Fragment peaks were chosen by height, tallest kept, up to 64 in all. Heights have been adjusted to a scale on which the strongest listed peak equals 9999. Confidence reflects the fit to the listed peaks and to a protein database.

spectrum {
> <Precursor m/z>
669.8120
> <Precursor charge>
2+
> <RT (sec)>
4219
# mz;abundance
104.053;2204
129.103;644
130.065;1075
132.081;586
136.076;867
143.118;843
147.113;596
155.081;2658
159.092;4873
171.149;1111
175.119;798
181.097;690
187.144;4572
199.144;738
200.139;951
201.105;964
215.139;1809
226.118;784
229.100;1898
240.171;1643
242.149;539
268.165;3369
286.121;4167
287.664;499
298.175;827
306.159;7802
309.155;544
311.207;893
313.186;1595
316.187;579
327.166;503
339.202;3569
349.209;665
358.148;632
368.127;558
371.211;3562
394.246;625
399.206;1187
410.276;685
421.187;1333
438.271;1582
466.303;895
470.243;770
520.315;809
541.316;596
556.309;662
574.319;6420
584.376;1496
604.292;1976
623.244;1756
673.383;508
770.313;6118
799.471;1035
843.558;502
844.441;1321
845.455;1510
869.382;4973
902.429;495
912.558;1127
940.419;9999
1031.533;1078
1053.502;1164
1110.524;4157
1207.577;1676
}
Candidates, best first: {"MPGIAVFSDDMR": 0.99}
Chemical formula: C57H91N15O18S2 | Mass error: -1.0 ppm | Explained intensity: 58% | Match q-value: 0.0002 | From protein: Pullulanase, type I (pulA, D8DXY8) | Position in protein: 362-373 | Observed mass: 1337.609 Da | Order not fixed by the main ion series: S8-D9
Assigned peaks: 940.42 [y8]; 306.16 [y2]; 770.31 [y6]; 869.38 [y7]; 286.12 [b3]; 1110.52 [y10]; 339.20 [int. PGIA]; 371.21 [a4]; 268.17 [int. PGI]; 155.08 [int. PG]; 104.05 [Imm-M]; 604.29 [y11++]; 229.10 [b2]; 623.24 [y5]; 1207.58 [y11]; 438.27 [int. PGIAV]; 421.19 [y3]; 399.21 [b4]; 1053.50 [y9]; 201.11 [a2]; 175.12 [y1]; 470.24 [b5]; 242.15 [int. GIA]
Probable second peptide in the scan: TLTIENSTIWGNVPGATTK, charge 3, m/z 668.35; its peaks: 147.11 [y1]; 215.14 [b2]; 316.19 [b3]; 349.21 [y3]; 574.32 [y6]; 673.38 [y7]

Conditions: The sample was sourced from Segatella baroniae B14. Sample details: strain: B14; material: cells; medium: M2-B. Proteolytic enzyme: trypsin. Fragmentation: HCD; instrument: Q Exactive HF.